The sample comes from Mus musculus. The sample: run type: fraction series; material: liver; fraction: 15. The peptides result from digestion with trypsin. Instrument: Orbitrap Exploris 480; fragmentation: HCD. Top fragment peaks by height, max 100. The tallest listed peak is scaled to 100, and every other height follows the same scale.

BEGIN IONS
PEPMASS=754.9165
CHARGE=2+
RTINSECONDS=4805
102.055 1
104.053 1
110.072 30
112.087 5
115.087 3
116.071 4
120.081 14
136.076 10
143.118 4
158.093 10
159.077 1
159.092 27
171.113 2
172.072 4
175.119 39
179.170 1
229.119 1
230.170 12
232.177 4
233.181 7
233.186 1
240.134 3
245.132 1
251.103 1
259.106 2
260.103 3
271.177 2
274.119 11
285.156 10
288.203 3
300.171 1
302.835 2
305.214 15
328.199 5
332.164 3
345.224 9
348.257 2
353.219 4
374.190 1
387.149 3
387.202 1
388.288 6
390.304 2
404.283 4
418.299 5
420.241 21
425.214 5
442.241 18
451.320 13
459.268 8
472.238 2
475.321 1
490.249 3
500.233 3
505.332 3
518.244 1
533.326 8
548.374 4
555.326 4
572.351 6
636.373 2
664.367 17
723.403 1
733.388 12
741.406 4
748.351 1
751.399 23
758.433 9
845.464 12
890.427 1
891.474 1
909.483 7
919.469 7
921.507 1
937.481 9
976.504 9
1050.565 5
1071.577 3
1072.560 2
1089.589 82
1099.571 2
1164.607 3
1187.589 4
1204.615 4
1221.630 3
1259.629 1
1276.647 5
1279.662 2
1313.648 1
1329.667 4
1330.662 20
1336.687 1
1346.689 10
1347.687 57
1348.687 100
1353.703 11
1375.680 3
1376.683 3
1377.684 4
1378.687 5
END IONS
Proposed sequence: [TMTpro]-DLMSWINGIR (99%)
Modifications: a TMTpro tag on the N-terminus | Molecular formula: C61[13C]7H110N16[15N]2O18S | Calculated monoisotopic mass: 1507.8142 Da | Precursor error: +2.8 ppm | Bond coverage: 9 of 9 | From protein: Spectrin alpha chain, non-erythrocytic 1 (Sptan1, P16546) | Protein's organism: Mus musculus | Order not fixed by the main ion series: none
What each peak is:
1089.59,y9
175.12,y1
159.09,immonium W
751.40,b4
420.24,b1
442.24,y4-NH3
664.37,b3
305.21,tag ion
845.46,y7
733.39,b4-H2O
274.12,internal-SW
158.09,y1-NH3
285.16,internal-ING
758.43,y6
976.50,y8
345.22,y3
937.48,b5
533.33,b2
459.27,y4
909.48,a5
919.47,b5-H2O
572.35,y5
328.20,y3-NH3
1050.57,b6
112.09,immonium R-NH3
741.41,y6-NH3
555.33,y5-NH3
143.12,internal-GI-CO
172.07,internal-NG
288.20,y2
1071.58,y9-H2O
505.33,a2
1221.63,b8
332.16,internal-LMS
1164.61,b7
1072.56,y9-NH3
171.11,internal-GI
271.18,y2-NH3
636.37,a3
387.20,internal-SWI
518.24,internal-LMSW
723.40,a4
300.17,internal-WI
245.13,internal-LM
104.05,immonium M